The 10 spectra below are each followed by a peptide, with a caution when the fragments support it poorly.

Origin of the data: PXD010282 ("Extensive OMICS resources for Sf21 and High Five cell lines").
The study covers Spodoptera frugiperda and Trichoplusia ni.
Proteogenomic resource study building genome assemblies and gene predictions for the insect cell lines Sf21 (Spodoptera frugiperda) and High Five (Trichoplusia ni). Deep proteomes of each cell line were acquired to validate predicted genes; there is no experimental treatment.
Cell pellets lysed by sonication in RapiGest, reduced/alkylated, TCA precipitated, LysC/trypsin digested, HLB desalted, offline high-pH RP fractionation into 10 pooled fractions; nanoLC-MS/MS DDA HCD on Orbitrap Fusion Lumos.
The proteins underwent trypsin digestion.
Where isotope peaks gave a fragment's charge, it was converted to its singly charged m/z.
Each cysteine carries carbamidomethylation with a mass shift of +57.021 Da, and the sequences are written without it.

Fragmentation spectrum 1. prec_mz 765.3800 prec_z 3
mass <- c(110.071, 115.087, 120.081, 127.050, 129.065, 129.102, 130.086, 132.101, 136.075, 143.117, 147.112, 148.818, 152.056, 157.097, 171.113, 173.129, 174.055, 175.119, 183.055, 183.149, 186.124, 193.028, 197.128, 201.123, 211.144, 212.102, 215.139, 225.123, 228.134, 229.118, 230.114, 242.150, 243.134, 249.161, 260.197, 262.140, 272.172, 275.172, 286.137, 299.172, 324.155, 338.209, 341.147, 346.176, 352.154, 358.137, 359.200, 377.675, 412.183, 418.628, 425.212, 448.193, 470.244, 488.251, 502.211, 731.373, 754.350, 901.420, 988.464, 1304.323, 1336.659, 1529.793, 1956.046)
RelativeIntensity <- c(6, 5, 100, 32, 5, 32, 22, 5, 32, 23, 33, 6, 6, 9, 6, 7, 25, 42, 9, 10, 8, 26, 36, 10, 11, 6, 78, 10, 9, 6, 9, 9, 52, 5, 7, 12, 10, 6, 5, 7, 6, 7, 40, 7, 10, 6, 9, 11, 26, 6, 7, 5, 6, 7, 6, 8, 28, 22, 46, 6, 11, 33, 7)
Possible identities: no confident match

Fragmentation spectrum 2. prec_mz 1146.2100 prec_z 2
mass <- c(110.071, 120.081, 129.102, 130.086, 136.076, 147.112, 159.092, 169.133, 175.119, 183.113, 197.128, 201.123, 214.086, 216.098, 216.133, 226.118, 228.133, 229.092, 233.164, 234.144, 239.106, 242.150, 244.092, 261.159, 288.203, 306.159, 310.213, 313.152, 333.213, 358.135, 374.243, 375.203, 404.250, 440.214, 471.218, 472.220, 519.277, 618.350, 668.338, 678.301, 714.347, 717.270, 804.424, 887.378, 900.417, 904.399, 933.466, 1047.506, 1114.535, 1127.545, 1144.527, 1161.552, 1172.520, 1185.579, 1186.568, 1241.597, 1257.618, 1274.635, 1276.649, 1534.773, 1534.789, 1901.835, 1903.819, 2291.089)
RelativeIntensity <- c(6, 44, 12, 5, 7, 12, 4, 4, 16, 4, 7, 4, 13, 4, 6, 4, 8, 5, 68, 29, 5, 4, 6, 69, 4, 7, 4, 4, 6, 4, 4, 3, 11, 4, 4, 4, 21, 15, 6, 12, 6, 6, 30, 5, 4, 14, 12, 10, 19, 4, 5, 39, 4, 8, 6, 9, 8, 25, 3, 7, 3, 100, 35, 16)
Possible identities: unidentified

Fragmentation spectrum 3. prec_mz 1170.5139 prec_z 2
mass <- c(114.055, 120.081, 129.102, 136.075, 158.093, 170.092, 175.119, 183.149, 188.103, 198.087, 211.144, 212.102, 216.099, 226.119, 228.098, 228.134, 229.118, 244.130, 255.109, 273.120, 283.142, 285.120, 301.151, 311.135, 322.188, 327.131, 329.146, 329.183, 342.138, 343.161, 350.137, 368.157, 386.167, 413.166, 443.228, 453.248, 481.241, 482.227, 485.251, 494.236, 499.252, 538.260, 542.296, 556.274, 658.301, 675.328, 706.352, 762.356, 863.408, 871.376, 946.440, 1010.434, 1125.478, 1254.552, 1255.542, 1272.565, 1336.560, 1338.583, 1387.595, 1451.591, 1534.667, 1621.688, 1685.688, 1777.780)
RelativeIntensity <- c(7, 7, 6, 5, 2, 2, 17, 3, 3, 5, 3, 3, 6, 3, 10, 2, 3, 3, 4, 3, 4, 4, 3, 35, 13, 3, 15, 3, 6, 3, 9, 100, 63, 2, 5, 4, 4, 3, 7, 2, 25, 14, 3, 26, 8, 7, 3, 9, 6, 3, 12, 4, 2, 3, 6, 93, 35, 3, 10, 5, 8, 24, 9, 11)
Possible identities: no confident match

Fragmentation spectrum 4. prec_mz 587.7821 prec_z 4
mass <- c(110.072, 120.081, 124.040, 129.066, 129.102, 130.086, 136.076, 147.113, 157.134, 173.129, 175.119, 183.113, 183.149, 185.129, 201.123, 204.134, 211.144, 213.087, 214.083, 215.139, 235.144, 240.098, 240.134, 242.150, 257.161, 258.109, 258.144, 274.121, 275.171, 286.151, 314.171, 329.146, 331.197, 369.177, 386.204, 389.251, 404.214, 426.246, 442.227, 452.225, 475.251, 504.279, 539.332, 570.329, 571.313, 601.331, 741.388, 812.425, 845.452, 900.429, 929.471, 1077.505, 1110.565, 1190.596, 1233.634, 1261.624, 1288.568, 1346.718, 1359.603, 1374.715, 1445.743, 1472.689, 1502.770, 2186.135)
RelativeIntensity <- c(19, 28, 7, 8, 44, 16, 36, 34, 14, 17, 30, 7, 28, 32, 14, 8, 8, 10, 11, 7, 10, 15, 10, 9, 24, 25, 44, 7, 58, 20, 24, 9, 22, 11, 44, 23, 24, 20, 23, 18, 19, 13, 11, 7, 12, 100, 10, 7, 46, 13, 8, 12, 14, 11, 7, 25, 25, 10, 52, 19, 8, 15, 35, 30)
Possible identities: unidentified

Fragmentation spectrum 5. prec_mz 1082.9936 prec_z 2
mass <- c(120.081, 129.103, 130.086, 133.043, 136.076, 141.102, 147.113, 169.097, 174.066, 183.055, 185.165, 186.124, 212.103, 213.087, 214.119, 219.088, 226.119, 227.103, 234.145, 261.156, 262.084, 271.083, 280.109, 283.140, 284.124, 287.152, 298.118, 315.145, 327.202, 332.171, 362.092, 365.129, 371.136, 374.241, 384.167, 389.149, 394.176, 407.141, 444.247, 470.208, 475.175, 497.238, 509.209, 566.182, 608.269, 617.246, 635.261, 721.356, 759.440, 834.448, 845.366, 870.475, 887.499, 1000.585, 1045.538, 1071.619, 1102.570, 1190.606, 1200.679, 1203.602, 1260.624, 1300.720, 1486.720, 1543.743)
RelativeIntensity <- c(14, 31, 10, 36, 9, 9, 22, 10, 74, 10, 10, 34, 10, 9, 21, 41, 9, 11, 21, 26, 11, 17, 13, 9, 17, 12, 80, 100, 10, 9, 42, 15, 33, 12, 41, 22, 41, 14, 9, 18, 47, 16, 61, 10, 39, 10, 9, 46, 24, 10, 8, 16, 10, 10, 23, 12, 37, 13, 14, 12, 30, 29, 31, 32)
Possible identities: unidentified

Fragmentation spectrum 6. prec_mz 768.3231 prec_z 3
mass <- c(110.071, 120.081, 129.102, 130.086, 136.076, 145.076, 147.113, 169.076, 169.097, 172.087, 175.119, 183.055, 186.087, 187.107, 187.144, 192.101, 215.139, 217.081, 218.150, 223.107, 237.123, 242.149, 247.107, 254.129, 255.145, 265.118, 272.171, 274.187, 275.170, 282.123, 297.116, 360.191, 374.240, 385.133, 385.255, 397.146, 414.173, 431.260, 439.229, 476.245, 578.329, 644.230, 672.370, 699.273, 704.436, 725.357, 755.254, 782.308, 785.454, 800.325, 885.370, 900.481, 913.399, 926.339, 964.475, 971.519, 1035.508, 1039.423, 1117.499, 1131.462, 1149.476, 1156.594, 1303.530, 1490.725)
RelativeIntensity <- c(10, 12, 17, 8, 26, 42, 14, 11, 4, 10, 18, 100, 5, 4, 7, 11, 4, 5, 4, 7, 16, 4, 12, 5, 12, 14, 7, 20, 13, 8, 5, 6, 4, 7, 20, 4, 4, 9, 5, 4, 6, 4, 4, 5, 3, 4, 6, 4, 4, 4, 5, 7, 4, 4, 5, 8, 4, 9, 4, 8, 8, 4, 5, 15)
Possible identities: unknown

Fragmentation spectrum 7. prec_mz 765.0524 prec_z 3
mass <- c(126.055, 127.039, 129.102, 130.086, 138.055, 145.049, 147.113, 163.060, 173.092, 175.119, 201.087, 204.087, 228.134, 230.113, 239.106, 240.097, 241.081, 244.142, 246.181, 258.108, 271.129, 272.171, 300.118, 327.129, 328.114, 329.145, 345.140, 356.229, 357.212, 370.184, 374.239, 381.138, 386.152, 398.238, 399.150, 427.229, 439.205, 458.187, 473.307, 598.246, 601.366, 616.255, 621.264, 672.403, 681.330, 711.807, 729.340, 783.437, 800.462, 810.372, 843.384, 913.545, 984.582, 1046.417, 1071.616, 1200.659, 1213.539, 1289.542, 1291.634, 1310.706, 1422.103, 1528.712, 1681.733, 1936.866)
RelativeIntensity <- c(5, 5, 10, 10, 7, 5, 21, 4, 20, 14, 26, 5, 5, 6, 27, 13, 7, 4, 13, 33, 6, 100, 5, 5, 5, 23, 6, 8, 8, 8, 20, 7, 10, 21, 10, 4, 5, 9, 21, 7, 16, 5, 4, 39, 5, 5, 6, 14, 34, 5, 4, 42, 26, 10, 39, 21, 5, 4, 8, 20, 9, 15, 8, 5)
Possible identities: unknown

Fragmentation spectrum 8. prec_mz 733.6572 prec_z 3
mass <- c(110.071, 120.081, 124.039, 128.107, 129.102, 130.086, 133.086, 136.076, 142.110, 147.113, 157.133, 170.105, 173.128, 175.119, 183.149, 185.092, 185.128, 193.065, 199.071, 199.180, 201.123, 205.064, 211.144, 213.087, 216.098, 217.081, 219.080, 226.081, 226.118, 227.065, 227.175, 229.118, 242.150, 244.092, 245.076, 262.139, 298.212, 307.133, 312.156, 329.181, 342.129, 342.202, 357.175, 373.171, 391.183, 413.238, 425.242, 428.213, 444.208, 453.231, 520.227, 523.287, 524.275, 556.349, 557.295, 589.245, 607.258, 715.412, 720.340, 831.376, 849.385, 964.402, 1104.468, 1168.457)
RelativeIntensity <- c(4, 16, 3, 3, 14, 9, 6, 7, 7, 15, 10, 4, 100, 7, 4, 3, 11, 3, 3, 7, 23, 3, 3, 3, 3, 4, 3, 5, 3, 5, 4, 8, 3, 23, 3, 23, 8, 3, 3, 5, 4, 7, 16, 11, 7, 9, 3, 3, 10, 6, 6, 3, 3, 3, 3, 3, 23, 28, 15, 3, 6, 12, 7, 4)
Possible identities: unassigned

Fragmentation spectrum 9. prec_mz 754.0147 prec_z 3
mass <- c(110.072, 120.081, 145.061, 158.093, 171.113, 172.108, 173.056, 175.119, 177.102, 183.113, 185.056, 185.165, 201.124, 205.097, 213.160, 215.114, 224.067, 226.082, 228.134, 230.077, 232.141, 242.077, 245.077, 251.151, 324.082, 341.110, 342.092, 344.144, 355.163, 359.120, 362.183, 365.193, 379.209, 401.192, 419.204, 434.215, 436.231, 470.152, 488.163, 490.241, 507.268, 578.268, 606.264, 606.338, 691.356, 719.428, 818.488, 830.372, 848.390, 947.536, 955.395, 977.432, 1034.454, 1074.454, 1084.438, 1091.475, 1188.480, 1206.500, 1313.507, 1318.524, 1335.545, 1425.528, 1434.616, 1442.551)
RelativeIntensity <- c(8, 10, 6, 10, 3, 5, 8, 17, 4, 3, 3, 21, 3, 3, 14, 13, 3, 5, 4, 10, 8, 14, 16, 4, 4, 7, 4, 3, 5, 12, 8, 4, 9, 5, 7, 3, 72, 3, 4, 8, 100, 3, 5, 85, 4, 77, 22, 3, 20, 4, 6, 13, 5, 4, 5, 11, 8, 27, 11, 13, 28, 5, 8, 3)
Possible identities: no reliable match

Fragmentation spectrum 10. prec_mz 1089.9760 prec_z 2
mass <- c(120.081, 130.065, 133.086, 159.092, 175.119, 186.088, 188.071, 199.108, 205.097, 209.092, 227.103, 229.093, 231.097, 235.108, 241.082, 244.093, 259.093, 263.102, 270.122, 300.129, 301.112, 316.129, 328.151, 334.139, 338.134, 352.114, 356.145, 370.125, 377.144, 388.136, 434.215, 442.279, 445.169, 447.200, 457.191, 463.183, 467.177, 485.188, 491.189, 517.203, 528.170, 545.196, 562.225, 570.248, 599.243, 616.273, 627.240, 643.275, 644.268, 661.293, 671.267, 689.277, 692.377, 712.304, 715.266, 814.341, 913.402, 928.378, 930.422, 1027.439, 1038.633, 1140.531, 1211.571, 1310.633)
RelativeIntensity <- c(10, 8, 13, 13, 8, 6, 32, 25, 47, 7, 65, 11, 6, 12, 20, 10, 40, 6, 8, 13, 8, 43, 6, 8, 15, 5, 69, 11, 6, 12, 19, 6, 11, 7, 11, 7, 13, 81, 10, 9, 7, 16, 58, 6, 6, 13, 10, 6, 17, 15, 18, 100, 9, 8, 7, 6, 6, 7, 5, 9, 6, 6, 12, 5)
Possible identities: {"DFNNAVSTVDQGLEPEEEW": "99%"}
Mods: none | Molecular formula: C94H135N23O37 | Stretches of unproven order: D1-F2, S7-E14, P15-E16
Fragment matches:
y5	689.28
EPEE internal	485.19
EPE internal	356.15
b5	562.23
y1	205.10
y2-18	316.13
y5-18	671.27
b6-17	644.27
b5-17	545.20
b6	661.29
EPE-18 internal	338.13
imm W	159.09
NNA internal	300.13
EEE internal	388.14
a2	235.11
EEE-18 internal	370.13
y3-18	445.17
imm F	120.08
b4	491.19
DQG internal	301.11
y2	334.14
y3	463.18
FNNA internal	447.20
b2	263.10
b3	377.14
y7-18	913.40
b6-18	643.28
b9-18	930.42